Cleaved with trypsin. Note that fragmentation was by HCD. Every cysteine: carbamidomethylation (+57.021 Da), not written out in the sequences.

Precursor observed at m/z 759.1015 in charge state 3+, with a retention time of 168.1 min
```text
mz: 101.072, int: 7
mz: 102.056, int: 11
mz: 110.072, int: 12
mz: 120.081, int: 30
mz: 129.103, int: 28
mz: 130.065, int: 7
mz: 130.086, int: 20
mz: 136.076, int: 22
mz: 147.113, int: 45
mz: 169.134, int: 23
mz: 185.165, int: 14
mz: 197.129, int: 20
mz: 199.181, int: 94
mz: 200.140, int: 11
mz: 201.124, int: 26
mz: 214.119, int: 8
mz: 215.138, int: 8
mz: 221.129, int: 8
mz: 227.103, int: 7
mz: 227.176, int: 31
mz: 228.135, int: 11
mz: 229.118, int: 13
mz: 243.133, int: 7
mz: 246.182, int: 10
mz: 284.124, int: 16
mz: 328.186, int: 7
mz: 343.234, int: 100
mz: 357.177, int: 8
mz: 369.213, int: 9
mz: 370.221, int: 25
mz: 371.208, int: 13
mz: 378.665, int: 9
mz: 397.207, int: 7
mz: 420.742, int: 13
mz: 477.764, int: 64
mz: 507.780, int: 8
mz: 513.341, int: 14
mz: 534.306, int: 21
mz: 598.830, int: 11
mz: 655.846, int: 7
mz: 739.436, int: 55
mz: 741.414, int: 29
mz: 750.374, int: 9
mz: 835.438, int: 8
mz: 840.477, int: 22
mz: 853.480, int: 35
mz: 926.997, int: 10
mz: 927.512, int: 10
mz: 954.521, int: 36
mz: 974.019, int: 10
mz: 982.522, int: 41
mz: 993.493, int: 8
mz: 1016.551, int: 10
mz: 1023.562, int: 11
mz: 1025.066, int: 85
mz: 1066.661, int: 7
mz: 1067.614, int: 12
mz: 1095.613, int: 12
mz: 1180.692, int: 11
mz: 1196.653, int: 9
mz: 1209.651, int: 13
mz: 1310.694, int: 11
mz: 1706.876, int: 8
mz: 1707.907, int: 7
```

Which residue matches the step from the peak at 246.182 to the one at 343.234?
The distance between the peaks is 97.052, which fits the residue mass of proline (P), 97.053.

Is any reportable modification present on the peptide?
Nope.

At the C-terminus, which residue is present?
Lysine, K.

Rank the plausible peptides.
LLPVGRTVMVNIENPEGIPVK (prob. 99%)

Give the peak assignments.
102.06	imm(E)
129.10	y1-H2O
130.09	y1-NH3
147.11	y1
169.13	internal PV-CO
197.13	internal PV
199.18	a2
200.14	internal NI-CO
201.12	internal TV
214.12	internal VN
215.14	internal IE-CO
227.10	internal PE
227.18	b2
228.14	internal NI
243.13	internal IE
246.18	y2
284.12	internal PEG
343.23	y3
357.18	internal NIE
370.22	y7(2+)
397.21	internal PEGI
513.34	y5
739.44	y7
853.48	y8
927.00	y17(2+)
982.52	y9
1016.55	y19-NH3(2+)
1025.07	y19(2+)
1095.61	y10
1180.69	b11
1209.65	y11

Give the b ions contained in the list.
b2 and b11.

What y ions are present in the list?
y1, y2, y3, y5, y7, y8, y9, y10, y11, y17 and y19.

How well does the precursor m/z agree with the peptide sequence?
The error is +2.5 ppm relative to the theoretical m/z of 759.0996.

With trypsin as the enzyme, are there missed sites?
1, C-terminal to R6.